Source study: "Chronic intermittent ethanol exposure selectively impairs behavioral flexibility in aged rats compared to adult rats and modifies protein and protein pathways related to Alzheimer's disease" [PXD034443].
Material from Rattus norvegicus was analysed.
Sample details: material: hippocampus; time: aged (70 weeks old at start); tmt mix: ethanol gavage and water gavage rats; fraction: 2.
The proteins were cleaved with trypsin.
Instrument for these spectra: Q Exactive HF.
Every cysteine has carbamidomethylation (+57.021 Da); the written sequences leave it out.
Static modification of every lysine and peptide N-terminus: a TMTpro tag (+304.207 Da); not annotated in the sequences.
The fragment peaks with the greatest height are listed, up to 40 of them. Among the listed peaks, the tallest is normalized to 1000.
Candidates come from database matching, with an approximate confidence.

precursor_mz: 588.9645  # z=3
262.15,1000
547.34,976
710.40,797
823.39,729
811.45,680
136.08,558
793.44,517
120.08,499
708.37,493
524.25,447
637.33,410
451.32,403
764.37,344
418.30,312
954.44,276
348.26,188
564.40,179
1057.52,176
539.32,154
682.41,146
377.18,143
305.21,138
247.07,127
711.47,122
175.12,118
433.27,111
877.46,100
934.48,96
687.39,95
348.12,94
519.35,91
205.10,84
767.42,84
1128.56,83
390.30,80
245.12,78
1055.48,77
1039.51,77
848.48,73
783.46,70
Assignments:
175.12: y1 +R
262.15: y2 +S
377.18: y3 +D
524.25: y4 +F
637.33: y5 +L
708.37: y6 +A
823.39: y7 +D
954.44: y8 +M
1055.48: y9 +T
418.30: b1 +L
547.34: b2 +E
710.40: b3 +Y
811.45: b4 +T
1057.52: b6 +MD
1128.56: b7 +A
245.12: y2-NH3
793.44: b4-H2O
1039.51: b6-H2O
390.30: a1
519.35: a2
682.41: a3
783.46: a4
247.07: MD internal
348.12: TMD internal
120.08: imm(F)
136.08: imm(Y)
305.21: cleaved tag
First choice: LEYTMDALFDSR
Estimated confidence: confident
Runners-up: n/a
PTMs: only the fixed ones
Molecular formula: C72[13C]7H122N16[15N]2O25S
Theoretical neutral mass: 1763.8725 Da
Precursor error: -0.5 ppm
Bond coverage: 11 of 11
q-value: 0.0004
From protein: Cadherin EGF LAG seven-pass G-type receptor 2 (Celsr2, A6HV01)
Protein positions: 216-227
Organism: Rattus norvegicus
Measured neutral mass: 1763.872 Da
Order not fixed by the main ion series: none